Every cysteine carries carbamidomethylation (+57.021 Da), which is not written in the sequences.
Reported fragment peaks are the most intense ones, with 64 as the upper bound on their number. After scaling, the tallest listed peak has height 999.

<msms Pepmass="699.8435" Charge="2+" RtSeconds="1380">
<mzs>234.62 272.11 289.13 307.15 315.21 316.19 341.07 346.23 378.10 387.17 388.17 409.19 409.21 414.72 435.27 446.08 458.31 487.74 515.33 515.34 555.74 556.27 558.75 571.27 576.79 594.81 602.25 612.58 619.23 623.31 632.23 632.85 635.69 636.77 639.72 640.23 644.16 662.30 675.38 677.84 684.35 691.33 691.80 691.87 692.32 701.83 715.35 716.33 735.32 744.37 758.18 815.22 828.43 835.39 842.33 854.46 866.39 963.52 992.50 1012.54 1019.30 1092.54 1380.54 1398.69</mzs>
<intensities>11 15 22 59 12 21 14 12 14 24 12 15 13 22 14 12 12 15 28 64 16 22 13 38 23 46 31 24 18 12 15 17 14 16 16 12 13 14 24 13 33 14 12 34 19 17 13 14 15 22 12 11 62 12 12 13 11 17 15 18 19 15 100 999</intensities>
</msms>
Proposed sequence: RDDTNILYTCK (very likely, 90%)
Molecular formula: C58H95N17O21S
Bond coverage: 5 of 10
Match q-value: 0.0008
Stretches of unproven order: R1-D3, T4-N5, Y8-T9, C10-K11
Labelled peaks:
* 289.13 = y2-18
* 307.15 = y2
* 387.17 = b3
* 414.72 = b7(2+)
* 487.74 = b8-17(2+)
* 571.27 = y4
* 602.25 = b5
* 684.35 = y5
* 691.33 = p-17(2+)
* 715.35 = b6
* 828.43 = b7
* 1092.54 = b9

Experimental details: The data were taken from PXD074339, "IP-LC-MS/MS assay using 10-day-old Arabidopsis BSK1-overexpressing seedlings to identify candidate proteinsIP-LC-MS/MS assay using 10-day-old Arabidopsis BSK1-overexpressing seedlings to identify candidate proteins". The sample comes from Arabidopsis thaliana. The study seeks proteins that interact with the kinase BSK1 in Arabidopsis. Sample conditions: material: seedlings; time: 10 days; extract: anti-GFP immunoprecipitation. The protein sample was treated with trypsin for digestion. The fragmentation method was CID, and the measurements were made on timsTOF Pro.